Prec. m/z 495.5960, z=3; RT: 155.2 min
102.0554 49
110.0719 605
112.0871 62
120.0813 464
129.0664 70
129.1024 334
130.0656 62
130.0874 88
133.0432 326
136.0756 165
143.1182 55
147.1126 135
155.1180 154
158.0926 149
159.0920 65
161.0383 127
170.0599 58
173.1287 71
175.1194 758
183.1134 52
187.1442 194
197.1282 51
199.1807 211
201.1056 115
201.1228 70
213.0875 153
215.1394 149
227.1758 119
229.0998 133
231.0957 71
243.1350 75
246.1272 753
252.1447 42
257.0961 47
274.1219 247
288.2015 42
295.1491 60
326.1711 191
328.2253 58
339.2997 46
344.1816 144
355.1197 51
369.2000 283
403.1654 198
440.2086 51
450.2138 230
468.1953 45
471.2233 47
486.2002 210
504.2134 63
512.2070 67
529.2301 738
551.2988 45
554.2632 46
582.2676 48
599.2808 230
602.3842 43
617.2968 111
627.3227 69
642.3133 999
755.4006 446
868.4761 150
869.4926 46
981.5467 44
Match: C(cam)LETLLILC(cam)GHR (very strong, 99%)
Modified residues: carbamidomethylation on C1 and carbamidomethylation on C9; Monoisotopic mass: 1483.7639 Da; Error: +1.5 ppm; Source protein: GEM-interacting protein (GMIP, Q9P107); Order not shown by the fragments: C1-L2, G10-H11
Ion assignments: 102.0554 -> immonium E | 110.0719 -> immonium H | 112.0871 -> immonium R-NH3 | 133.0432 -> a1 | 158.0926 -> y1-NH3 | 175.1194 -> y1 | 187.1442 -> internal-TL-CO | 197.1282 -> internal-TL-H2O | 199.1807 -> internal-LL-CO | 213.0875 -> internal-ET-H2O | 215.1394 -> internal-TL | 227.1758 -> internal-LL | 231.0957 -> internal-ET | 243.1350 -> internal-LE | 246.1272 -> a2 | 274.1219 -> b2 | 295.1491 -> y2-NH3 | 326.1711 -> internal-LET-H2O | 328.2253 -> internal-TLL | 344.1816 -> internal-LET | 355.1197 -> internal-C(cam)GH | 369.2000 -> y3 | 403.1654 -> b3 | 486.2002 -> b4-H2O | 504.2134 -> b4 | 512.2070 -> y4-NH3 | 529.2301 -> y4 | 599.2808 -> b5-H2O | 617.2968 -> b5 | 642.3133 -> y5 | 755.4006 -> y6 | 868.4761 -> y7

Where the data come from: The biological source of the sample is Homo sapiens. Conditions of this sample: material: peripheral blood mononuclear cells; treatment: inflammatory stimulation; extract: cytoplasmic protein fraction; method: Q Exactive, shotgun LC-MS/MS. Proteins were digested with trypsin. Peptide fragmentation: HCD.